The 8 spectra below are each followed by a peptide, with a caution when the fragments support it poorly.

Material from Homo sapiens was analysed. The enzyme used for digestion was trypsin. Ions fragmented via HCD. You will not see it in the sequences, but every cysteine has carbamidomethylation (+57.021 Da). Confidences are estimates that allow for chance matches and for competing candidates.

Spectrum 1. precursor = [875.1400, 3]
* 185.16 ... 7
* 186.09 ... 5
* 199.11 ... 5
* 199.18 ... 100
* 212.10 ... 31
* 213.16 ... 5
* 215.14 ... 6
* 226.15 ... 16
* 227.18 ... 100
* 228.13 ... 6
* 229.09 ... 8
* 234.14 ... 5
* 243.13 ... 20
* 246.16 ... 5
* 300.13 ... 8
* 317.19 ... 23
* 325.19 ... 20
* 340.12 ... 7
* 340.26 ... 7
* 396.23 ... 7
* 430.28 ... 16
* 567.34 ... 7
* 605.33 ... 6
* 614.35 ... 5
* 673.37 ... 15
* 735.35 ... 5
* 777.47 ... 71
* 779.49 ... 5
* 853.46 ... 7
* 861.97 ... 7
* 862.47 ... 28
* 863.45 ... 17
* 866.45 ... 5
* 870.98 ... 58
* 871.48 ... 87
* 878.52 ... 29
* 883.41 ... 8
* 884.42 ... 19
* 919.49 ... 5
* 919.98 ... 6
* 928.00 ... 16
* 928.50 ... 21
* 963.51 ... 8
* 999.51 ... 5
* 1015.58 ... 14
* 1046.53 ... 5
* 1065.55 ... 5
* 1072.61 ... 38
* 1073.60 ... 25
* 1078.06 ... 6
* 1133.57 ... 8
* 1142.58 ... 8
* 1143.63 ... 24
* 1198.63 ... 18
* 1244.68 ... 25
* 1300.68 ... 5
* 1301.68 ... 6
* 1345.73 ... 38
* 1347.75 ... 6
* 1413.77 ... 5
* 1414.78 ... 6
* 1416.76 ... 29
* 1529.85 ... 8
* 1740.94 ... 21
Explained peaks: 246.16 is y2 +AR | 317.19 is y3 +A | 430.28 is y4 +I | 567.34 is y5 +H | 777.47 is y7 +PL | 878.52 is y8 +T | 1015.58 is y9 +H | 1072.61 is y10 +G | 1143.63 is y11 +A | 1244.68 is y12 +T | 1345.73 is y13 +T | 673.37 is y13 2+ | 1416.76 is y14 +A | 1529.85 is y15 +L | 1740.94 is y17 +PN | 870.98 is y17 2+ | 928.00 is y18 2+ +N | 963.51 is y19 2+ +A | 1198.63 is y23 2+ | 227.18 is b2 +LL | 340.26 is b3 +L | 861.97 is y17-H2O 2+ | 862.47 is y17-NH3 2+ | 919.49 is y18-NH3 2+ | 1133.57 is y22-NH3 2+ | 199.18 is a2 | 186.09 is internal NA | 199.11 is internal TP | 212.10 is internal NP | 215.14 is internal LE-CO | 228.13 is internal NL | 229.09 is internal NN | 243.13 is internal LE | 300.13 is internal NNA | 325.19 is internal PNL | 396.23 is internal PNLA | 871.48 is y17 2+ iso1 | 928.50 is y18 2+ iso1
Possible identities: {"LLLENNANPNLATTAGHTPLHIAAR isolated at M+1": "30%", "LLLENN(+0.98)ANPNLATTAGHTPLHIAAR": "25%", "LLLEN(+0.98)NANPNLATTAGHTPLHIAAR": "25%"}

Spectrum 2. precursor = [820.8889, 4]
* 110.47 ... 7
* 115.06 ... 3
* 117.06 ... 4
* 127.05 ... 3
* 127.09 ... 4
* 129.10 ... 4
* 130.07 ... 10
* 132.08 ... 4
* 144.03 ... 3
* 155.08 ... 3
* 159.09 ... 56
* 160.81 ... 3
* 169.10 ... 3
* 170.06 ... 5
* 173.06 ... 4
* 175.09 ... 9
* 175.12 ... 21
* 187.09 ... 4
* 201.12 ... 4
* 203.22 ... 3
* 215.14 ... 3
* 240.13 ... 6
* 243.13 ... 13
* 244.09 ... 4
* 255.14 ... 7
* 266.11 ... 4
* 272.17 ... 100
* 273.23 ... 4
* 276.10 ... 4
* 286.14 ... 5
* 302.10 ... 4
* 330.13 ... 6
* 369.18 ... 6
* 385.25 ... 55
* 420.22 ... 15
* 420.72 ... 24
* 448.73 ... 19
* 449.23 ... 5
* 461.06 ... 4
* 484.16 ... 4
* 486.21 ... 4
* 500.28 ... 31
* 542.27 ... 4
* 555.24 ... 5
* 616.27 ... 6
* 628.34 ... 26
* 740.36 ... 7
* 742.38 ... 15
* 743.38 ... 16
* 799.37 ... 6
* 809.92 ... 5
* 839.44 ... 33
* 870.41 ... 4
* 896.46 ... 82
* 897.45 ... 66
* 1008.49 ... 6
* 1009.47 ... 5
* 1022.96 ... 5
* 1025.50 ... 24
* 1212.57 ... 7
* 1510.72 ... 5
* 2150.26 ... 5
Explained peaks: 175.12 is y1 +R | 272.17 is y2 +P | 385.25 is y3 +L | 500.28 is y4 +D | 628.34 is y5 +Q | 742.38 is y6 +N | 839.44 is y7 +P | 420.22 is y7 2+ | 896.46 is y8 +G | 448.73 is y8 2+ | 1025.50 is y9 +E | 173.06 is b2 +GD | 286.14 is b3 +L | 255.14 is y2-NH3 | 1212.57 is b23-H2O 2+ | 127.09 is internal GP-CO | 155.08 is internal GP | 169.10 is internal PA | 215.14 is internal LE-CO | 240.13 is internal PAA | 243.13 is internal LE | 244.09 is internal QD | 330.13 is internal EEA | 159.09 is imm(W)
Possible identities: {"GDLEEAVQM(+15.99)LVEGKEEGPAAWEGPNQDLPR": "90%"}
Formula: C140H218N38O51S
Theoretical neutral mass: 3279.5354 Da
Backbone bonds with an ion: 11 of 29

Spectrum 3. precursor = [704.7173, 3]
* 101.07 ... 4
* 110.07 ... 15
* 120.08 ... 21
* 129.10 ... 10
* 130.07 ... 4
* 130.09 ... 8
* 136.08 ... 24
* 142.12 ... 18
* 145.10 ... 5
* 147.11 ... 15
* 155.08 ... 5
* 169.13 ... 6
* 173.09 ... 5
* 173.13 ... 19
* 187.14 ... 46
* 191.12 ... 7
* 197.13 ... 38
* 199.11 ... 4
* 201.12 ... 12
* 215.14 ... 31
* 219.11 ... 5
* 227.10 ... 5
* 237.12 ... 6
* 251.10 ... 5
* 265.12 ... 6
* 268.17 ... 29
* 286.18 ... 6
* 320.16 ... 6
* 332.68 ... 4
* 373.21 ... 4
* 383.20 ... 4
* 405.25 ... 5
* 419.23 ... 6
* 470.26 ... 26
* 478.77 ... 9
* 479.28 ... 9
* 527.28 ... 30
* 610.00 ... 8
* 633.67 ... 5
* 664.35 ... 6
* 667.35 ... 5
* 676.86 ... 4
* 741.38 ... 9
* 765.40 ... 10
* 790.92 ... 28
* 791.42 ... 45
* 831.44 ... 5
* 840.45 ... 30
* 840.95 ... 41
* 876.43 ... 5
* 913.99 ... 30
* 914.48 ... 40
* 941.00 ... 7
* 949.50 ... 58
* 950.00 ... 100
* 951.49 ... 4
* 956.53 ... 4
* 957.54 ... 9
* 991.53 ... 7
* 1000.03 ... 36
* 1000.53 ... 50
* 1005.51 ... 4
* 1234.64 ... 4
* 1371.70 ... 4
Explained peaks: 147.11 is y1 +K | 373.21 is y3 +PE | 470.26 is y4 +P | 527.28 is y5 +G | 664.35 is y6 +H | 332.68 is y6 2+ | 765.40 is y7 +T | 383.20 is y7 2+ | 676.86 is y13 2+ | 741.38 is y14 2+ +E | 790.92 is y15 2+ +V | 840.45 is y16 2+ +V | 913.99 is y17 2+ +F | 949.50 is y18 2+ +A | 1000.03 is y19 2+ +T | 215.14 is b2 +IT | 286.18 is b3 +A | 129.10 is y1-H2O | 130.09 is y1-NH3 | 831.44 is y16-H2O 2+ | 941.00 is y18-NH3 2+ | 197.13 is b2-H2O | 268.17 is b3-H2O | 956.53 is b9-NH3 | 187.14 is a2 | 145.10 is internal TA-CO | 155.08 is internal GP | 173.09 is internal TA | 191.12 is internal AF-CO | 199.11 is internal PE-CO | 219.11 is internal AF | 227.10 is internal PE | 320.16 is internal TAF | 419.23 is internal TAFV | 110.07 is imm(H) | 120.08 is imm(F) | 791.42 is y15 2+ iso1 | 840.95 is y16 2+ iso1 | 914.48 is y17 2+ iso1 | 950.00 is y18 2+ iso1 | 1000.53 is y19 2+ iso1
Possible identities: {"ITAFVVERGFGGITHGPPEK": "99%"}
Formula: C97H150N26O27
Theoretical neutral mass: 2111.1164 Da
Backbone bonds with an ion: 13 of 19

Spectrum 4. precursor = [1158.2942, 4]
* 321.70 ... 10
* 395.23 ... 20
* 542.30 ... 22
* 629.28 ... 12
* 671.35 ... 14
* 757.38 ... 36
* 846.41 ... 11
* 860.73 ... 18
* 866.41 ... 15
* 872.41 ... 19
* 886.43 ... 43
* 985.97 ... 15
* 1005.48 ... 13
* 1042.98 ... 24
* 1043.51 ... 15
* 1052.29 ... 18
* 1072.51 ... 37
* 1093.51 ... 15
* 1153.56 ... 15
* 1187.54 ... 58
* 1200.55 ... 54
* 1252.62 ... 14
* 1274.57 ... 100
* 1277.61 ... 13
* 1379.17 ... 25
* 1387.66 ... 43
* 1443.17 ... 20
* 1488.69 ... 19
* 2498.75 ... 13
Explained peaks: 395.23 is y3 +TFK | 542.30 is y4 +F | 757.38 is y6 +SQ | 886.43 is y7 +E | 1072.51 is y8 +W | 1187.54 is y9 +D | 1274.57 is y10 +S | 1387.66 is y11 +L | 1488.69 is y12 +T | 846.41 is b15 2+ | 1042.98 is b18 2+ +YDD | 1200.55 is b21 2+ +LSD | 629.28 is y10-NH3 2+ | 1153.56 is parent-H2O 4+
Possible identities: {"GLATFCLDKEALKDEYDDLSDLTAAQQETLSDWESQFTFK isolated at M+1": "85%", "anything else": "15%"}
Formula: C204H306N48O73S
Theoretical neutral mass: 4628.1429 Da
Backbone bonds with an ion: 12 of 39

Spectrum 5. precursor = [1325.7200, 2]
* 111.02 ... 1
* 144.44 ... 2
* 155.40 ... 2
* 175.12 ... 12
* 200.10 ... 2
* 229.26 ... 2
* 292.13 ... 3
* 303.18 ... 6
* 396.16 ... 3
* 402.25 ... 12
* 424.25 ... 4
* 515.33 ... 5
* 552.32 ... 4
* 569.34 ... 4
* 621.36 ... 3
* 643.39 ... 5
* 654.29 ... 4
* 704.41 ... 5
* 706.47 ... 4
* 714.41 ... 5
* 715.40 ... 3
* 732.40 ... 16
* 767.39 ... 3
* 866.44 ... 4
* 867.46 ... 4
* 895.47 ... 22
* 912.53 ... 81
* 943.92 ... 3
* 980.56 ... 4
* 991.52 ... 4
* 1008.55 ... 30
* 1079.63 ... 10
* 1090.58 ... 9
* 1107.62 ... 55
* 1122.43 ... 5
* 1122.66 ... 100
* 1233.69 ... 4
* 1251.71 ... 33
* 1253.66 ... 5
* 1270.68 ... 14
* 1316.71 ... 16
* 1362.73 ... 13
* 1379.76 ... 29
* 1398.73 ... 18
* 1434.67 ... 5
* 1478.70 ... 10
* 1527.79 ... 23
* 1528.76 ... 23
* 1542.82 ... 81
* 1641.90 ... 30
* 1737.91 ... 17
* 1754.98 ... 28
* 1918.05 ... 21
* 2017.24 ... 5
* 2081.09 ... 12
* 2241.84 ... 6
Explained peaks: 175.12 is y1 +R | 303.18 is y2 +Q | 402.25 is y3 +V | 515.33 is y4 +L | 643.39 is y5 +Q | 714.41 is y6 +A | 912.53 is y8 +PT | 1122.66 is y10 +PI | 1251.71 is y11 +E | 1379.76 is y12 +Q | 1542.82 is y13 +Y | 1641.90 is y14 +V | 1754.98 is y15 +L | 1918.05 is y16 +Y | 2081.09 is y17 +Y | 569.34 is b5 | 732.40 is b6 +Y | 895.47 is b7 +Y | 1008.55 is b8 +L | 1107.62 is b9 +V | 1270.68 is b10 +Y | 1398.73 is b11 +Q | 1527.79 is b12 +E | 1737.91 is b14 +PI | 1233.69 is y11-H2O | 1362.73 is y12-NH3 | 424.25 is b4-NH3 | 552.32 is b5-NH3 | 991.52 is b8-NH3 | 1090.58 is b9-NH3 | 1253.66 is b10-NH3 | 704.41 is a6 | 980.56 is a8 | 1316.71 is parent-NH3 2+ | 200.10 is internal AQ | 292.13 is internal QY
Possible identities: {"KLAQQYYLVYQEPIPTAQLVQR isolated at M+1": "90%"}
Formula: C123H193N31O34
Theoretical neutral mass: 2648.4326 Da
Backbone bonds with an ion: 15 of 21

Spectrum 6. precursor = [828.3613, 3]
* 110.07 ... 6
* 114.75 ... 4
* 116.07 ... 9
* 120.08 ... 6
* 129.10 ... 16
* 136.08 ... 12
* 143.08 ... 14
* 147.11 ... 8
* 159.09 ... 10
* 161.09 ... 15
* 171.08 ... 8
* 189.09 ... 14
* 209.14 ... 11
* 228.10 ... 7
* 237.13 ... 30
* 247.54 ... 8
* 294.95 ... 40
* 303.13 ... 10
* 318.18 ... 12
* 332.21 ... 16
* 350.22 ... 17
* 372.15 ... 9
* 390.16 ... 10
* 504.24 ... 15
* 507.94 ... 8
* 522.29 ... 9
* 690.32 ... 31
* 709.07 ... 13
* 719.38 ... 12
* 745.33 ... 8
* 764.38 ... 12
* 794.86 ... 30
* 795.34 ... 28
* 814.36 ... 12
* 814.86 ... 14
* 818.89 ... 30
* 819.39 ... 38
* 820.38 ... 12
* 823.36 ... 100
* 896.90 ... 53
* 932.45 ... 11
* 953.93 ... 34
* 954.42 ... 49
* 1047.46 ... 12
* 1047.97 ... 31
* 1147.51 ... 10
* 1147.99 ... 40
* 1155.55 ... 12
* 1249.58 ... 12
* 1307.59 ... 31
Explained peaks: 147.11 is y1 +K | 318.18 is y3 +GN | 504.24 is y5 +GE | 690.32 is y6 +W | 932.45 is y8 +NK | 794.86 is y14 2+ | 823.36 is y15 2+ +G | 896.90 is y16 2+ +F | 954.42 is y17 2+ +N(+0.98) | 1047.46 is y18 2+ +W | 1147.99 is y21 2+ +GGS | 189.09 is b2 +ST | 303.13 is b4 +GG | 390.16 is b5 +S | 129.10 is y1-H2O | 814.36 is y15-H2O 2+ | 814.86 is y15-NH3 2+ | 171.08 is b2-H2O | 228.10 is b3-H2O | 372.15 is b5-H2O | 161.09 is a2 | 120.08 is imm(F) | 159.09 is imm(W)
Possible identities: {"STGGSWN(+0.98)FGPQDSNDNKWGEGNK": "60%", "STGGSWNFGPQDSNDNKWGEGNK isolated at M+1": "30%"}

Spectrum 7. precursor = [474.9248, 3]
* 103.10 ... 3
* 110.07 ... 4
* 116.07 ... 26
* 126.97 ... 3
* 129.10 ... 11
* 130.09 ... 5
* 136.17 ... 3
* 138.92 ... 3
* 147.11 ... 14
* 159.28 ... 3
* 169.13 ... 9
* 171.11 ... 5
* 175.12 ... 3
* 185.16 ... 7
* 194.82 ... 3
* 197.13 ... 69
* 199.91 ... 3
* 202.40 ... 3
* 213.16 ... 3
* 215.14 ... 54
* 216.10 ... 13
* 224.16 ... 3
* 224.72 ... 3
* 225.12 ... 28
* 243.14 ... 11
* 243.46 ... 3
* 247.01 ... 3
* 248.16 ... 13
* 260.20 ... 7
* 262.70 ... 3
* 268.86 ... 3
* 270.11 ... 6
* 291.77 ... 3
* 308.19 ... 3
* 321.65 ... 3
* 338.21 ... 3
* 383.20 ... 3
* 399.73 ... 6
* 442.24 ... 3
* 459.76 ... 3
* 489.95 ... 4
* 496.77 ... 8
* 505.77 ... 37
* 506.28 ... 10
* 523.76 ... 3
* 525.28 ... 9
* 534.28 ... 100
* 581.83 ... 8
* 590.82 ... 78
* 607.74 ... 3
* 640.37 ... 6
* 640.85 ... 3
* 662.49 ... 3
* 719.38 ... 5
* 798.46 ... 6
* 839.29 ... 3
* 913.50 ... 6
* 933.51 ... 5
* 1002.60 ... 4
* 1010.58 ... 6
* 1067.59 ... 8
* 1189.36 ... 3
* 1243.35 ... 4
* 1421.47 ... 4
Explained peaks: 147.11 is y1 +K | 248.16 is y2 +T | 399.73 is y7 2+ | 505.77 is y9 2+ +PD | 534.28 is y10 2+ +G | 590.82 is y11 2+ +I | 243.14 is b2 +(+42.01)-TV | 129.10 is y1-H2O | 130.09 is y1-NH3 | 496.77 is y9-H2O 2+ | 225.12 is b2-H2O | 338.21 is b3-H2O | 116.07 is a1 | 215.14 is a2 | 171.11 is internal IG | 185.16 is internal VI-CO | 213.16 is internal VI | 270.11 is internal GPD | 110.07 is imm(H)
Possible identities: {"(+42.01)-TVIGPDGHKEVTK": "99%"}
Formula: C62H103N17O21
Theoretical neutral mass: 1421.7514 Da
Backbone bonds with an ion: 6 of 12

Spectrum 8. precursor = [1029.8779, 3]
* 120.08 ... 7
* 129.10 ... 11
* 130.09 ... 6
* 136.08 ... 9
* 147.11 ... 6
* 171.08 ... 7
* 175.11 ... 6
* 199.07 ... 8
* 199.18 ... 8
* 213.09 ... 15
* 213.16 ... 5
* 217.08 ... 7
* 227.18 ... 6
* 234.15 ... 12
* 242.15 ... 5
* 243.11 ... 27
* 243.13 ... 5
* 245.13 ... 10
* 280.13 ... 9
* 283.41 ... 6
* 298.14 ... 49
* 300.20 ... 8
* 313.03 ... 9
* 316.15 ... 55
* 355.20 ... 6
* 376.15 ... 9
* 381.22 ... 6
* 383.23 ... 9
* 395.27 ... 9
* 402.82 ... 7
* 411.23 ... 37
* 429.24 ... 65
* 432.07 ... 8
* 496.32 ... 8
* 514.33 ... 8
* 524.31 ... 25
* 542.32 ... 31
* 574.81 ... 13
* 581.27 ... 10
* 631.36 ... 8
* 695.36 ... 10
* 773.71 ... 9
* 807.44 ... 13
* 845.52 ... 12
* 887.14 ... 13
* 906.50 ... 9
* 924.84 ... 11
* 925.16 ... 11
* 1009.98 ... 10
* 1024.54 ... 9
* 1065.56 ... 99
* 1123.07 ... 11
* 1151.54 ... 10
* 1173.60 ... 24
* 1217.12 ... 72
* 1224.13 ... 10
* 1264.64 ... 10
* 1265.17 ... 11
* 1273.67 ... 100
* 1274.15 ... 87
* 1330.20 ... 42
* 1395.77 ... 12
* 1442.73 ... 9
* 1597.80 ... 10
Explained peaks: 147.11 is y1 +K | 1395.77 is y12 | 1065.56 is y19 2+ | 1123.07 is y20 2+ +D | 1173.60 is y21 2+ +T | 1217.12 is y22 2+ +S | 1273.67 is y23 2+ +I | 1330.20 is y24 2+ +I | 924.84 is y25 3+ +L | 217.08 is b2 +ES | 316.15 is b3 +V | 429.24 is b4 +L | 542.32 is b5 +I | 129.10 is y1-H2O | 130.09 is y1-NH3 | 1264.64 is y23-H2O 2+ | 199.07 is b2-H2O | 298.14 is b3-H2O | 411.23 is b4-H2O | 524.31 is b5-H2O | 199.18 is internal LI-CO | 213.09 is internal DP | 213.16 is internal VL | 227.18 is internal LI | 300.20 is internal SVL | 120.08 is imm(F)
Possible identities: {"ESVLIISTDPAHNISDAFDQKFSKVPTK": "90%"}
Formula: C138H219N35O45
Theoretical neutral mass: 3086.5924 Da
Backbone bonds with an ion: 10 of 27